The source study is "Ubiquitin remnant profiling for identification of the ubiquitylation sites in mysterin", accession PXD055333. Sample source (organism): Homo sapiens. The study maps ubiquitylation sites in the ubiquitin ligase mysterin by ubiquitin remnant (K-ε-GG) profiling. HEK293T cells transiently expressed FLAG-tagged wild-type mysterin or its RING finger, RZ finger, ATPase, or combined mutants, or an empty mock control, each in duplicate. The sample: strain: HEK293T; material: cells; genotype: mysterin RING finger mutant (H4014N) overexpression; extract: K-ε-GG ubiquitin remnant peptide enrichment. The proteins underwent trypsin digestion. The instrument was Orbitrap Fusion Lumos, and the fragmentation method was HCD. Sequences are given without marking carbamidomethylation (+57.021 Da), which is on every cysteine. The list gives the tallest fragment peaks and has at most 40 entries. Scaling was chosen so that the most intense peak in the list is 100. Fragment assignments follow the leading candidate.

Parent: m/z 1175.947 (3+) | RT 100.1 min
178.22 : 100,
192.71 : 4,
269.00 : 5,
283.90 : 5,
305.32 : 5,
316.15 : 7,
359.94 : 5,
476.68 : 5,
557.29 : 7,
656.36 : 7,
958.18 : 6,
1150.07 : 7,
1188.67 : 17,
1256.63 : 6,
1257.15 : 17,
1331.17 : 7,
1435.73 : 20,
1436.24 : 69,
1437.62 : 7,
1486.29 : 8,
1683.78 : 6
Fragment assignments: 1188.67: y10, 1435.73: y24²⁺, 316.15: b3, 557.29: b5, 656.36: b6
Best candidate: SLDIQVPNFPADETK[+114.0429]GFHQVPFAPIVFIER
Estimated confidence: possible, 60%
Not ruled out: nothing close
Neutral mass: 3524.819 Da